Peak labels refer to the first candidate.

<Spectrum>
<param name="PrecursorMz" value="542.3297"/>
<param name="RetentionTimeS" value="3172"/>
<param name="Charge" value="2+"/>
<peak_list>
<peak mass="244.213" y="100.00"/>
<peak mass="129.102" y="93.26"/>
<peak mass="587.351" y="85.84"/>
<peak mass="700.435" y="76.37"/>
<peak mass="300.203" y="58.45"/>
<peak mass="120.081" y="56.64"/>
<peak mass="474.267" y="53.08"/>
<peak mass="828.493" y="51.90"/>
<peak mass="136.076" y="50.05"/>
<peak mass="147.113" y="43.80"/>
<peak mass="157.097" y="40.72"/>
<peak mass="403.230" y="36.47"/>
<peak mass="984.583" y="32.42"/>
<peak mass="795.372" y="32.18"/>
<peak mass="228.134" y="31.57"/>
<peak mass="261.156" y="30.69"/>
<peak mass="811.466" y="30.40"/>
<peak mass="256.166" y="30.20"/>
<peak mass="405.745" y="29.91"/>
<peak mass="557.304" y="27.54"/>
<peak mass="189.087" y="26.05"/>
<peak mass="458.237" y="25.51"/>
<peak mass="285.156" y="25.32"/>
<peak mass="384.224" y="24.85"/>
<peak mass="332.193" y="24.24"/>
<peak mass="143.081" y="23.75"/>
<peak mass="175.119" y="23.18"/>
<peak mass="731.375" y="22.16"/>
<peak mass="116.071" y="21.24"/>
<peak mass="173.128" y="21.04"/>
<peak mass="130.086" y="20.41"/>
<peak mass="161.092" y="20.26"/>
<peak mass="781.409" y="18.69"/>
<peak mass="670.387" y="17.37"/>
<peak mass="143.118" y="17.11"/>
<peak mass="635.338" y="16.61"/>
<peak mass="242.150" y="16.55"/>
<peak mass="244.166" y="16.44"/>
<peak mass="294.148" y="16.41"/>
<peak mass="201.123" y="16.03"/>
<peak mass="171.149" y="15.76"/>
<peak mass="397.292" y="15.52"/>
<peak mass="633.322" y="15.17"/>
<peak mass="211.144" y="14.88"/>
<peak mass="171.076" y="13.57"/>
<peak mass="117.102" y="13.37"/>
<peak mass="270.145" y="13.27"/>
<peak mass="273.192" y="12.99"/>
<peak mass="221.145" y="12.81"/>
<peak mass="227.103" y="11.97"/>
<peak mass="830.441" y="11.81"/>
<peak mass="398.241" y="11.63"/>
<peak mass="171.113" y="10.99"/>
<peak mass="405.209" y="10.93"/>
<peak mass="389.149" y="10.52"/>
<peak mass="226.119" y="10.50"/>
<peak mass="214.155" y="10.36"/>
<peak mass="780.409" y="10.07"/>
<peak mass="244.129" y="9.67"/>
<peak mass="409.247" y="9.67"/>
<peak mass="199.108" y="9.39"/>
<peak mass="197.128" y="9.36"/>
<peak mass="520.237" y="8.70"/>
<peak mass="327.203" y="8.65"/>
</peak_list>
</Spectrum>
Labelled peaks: [(129.102, "a2"), (130.086, "y1-NH3"), (143.081, "int AA"), (147.113, "y1"), (157.097, "b2"), (214.155, "int QI-CO"), (228.134, "int VQ"), (242.150, "int QI"), (244.129, "y2-NH3"), (256.166, "b3"), (261.156, "y2"), (285.156, "int GVQ"), (327.203, "int LAAA"), (332.193, "y3"), (384.224, "b4"), (398.241, "int GVQI"), (403.230, "y4"), (474.267, "y5"), (587.351, "y6"), (700.435, "y7"), (811.466, "y8-NH3"), (828.493, "y8"), (984.583, "y10")]
Putative peptide: VGVQILAAANK
How sure: high, 99%
Mods: none | Monoisotopic mass: 1082.6448 Da | Mass error: +0.0 ppm | Share of listed intensity explained: 48% | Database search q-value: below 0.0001 | From protein: Uncharacterized protein (EHI_151380, C4LSI0) | Organism: Entamoeba histolytica | Observed mass: 1082.645 Da | Order taken from the database: none

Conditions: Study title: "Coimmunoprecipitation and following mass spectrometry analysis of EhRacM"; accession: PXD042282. The sample was prepared from Entamoeba histolytica HM-1:IMSS. The study asks which proteins bind the Rho small GTPase EhRacM, a negative regulator of macropinocytosis in Entamoeba histolytica. HA-tagged EhRacM and an empty HA vector (mock) were expressed in trophozoites, crosslinked, and immunoprecipitated with anti-HA. Three independent co-IP pairs were analysed by shotgun proteomics. The sample: strain: HM-1:IMSS; material: trophozoites; genotype: empty vector (pEhEx-HA mock); treatment: DSP crosslinking; medium: BIS medium; extract: anti-HA co-immunoprecipitation eluate. Enzyme: trypsin. What were the spectra measured on? Orbitrap Fusion Lumos.